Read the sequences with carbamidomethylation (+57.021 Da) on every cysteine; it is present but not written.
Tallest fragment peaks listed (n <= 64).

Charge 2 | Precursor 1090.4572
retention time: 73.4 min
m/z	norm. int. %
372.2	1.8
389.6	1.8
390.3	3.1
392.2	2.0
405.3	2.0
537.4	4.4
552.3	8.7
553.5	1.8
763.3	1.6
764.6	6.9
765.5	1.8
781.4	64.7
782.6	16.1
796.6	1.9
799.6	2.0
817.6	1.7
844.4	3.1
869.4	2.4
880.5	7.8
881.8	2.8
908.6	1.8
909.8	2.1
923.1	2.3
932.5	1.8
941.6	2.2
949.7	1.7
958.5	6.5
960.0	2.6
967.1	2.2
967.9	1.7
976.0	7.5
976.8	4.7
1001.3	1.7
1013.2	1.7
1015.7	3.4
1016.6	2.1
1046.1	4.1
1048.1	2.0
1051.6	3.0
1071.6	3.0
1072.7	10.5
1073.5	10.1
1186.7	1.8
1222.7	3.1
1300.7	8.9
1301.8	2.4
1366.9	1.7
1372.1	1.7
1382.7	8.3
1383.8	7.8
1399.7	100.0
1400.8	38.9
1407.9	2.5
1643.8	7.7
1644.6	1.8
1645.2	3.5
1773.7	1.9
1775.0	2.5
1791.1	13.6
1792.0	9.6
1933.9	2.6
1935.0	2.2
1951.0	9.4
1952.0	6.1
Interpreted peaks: y3 390.3, y4 537.4, y6 781.4, y7 880.5, y9 1051.6, y11 1222.7, y13 1407.9, b7 844.4, b8 958.5, b11 1186.7, b12 1300.7, b13 1399.7, b15 1643.8, b17 1951.0, b17^2 976.0, y6-NH3 764.6, b8-NH3 941.6, b13-NH3 1382.7, y6-NH3 iso1 765.5, y6 iso1 782.6, b12 iso1 1301.8, b13-NH3 iso1 1383.8, b13 iso1 1400.8, b17 iso1 1952.0
Proposed peptide: VFHNCDANGNGNVPFFCPN, almost certain, 99%
Molecular formula: C94H130N28O29S2; Precursor mass error: -0.1 ppm; Matched intensity: 71%; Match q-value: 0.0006; Taxon: Myxococcus xanthus

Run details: The sample is from Myxococcus xanthus DK 1622. Sample conditions: strain: DK1622; material: colony cells from interaction zone; medium: CTT agar (1.5%); pairing: wild type with wild type (non-boundary); genotype: wild type. The peptides come from proteins digested with trypsin. Data were collected with CID fragmentation on LTQ Orbitrap Velos. Fragment m/z values are accurate only to about 0.5.